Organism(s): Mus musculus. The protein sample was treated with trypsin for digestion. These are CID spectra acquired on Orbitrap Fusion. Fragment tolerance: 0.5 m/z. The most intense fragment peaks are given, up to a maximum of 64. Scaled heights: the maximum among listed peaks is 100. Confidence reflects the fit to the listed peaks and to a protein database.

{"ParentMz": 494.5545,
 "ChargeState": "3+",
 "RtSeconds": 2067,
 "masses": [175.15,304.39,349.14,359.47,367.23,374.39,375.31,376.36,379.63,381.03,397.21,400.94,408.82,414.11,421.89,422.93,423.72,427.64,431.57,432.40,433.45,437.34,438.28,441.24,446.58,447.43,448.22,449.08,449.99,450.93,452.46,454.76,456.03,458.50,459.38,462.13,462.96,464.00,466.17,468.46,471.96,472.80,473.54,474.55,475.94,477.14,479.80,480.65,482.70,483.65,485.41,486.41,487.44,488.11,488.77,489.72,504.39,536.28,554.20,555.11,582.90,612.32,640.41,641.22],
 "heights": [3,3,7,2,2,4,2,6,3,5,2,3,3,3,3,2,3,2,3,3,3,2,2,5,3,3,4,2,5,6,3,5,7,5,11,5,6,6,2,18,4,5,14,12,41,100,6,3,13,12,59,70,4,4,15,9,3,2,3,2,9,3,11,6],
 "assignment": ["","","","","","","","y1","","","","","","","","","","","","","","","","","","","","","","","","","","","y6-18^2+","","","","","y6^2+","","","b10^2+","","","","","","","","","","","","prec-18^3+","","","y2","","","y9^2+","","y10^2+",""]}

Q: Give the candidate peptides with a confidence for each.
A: DSDGDGRGDAC[Carbamidomethyl]K[TMT6plex]
Match confidence: 0.99

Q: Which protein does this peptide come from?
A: Thrombospondin-1 (Thbs1, P35441), residues 920 to 931.

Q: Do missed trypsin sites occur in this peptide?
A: 1, located after R7.

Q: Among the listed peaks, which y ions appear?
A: y1, y2, y6, y9 and y10.